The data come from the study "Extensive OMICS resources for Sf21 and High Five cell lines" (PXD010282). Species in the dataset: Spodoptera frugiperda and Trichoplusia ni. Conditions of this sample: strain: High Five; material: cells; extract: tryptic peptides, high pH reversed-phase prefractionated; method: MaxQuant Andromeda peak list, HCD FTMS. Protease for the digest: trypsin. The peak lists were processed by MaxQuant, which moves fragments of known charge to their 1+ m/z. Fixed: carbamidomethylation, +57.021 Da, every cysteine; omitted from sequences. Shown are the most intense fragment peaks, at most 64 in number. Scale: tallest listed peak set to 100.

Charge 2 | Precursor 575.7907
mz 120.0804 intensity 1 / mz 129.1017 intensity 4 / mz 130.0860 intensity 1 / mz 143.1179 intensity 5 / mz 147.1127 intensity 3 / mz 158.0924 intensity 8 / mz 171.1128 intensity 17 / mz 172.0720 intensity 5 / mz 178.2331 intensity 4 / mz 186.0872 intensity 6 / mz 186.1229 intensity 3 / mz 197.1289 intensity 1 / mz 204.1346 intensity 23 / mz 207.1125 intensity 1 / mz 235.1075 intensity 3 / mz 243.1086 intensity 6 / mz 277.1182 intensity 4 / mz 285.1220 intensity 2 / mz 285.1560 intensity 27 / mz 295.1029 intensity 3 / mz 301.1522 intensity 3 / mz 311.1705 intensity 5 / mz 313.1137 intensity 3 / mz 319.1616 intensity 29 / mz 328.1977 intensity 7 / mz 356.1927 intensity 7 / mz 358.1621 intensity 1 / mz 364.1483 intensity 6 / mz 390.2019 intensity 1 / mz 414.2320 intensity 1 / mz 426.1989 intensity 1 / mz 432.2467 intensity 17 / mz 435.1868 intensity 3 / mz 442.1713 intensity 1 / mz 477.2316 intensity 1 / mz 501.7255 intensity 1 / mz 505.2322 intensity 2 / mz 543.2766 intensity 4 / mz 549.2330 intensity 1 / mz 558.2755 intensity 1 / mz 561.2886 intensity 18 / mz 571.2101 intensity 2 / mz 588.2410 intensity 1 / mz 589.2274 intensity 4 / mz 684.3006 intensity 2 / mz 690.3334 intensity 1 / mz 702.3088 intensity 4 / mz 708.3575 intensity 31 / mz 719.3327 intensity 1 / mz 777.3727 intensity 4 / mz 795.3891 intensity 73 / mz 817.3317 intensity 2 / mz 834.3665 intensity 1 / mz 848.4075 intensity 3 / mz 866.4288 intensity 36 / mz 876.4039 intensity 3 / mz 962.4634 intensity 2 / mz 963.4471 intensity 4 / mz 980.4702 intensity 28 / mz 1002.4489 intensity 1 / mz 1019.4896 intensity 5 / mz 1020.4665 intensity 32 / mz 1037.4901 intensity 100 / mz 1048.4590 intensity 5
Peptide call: IGNASFEIDGK
Probability: 0.99
Competing matches: -
Modified residues: none
Monoisotopic mass: 1149.5666 Da
Error: +0.2 ppm
Share of listed intensity explained: 92%
Source protein: Aldose 1-epimerase (LOC113500021, A0A7E5W734)
Species: Trichoplusia ni
Observed mass: 1149.567 Da
Residues whose order the peaks leave open: none
Peak assignments: {"147.11": "y1", "204.13": "y2", "319.16": "y3", "432.25": "y4", "561.29": "y5", "708.36": "y6", "795.39": "y7", "866.43": "y8", "980.47": "y9", "1037.49": "y10", "171.11": "b2", "285.16": "b3", "356.19": "b4", "719.33": "b7", "129.10": "y1-H2O", "130.09": "y1-NH3", "186.12": "y2-H2O", "301.15": "y3-H2O", "414.23": "y4-H2O", "543.28": "y5-H2O", "777.37": "y7-H2O", "962.46": "y9-H2O", "963.45": "y9-NH3", "1019.49": "y10-H2O", "1020.47": "y10-NH3", "426.20": "b5-NH3", "702.31": "b7-NH3", "143.12": "a2", "328.20": "a4", "158.09": "internal NA-CO", "172.07": "internal GN", "186.09": "internal NA", "207.11": "internal SF-CO", "235.11": "internal SF", "243.11": "internal GNA", "277.12": "internal FE", "358.16": "internal EID", "364.15": "internal SFE", "390.20": "internal FEI", "435.19": "internal ASFE", "477.23": "internal SFEI", "505.23": "internal FEID", "120.08": "Imm-F"}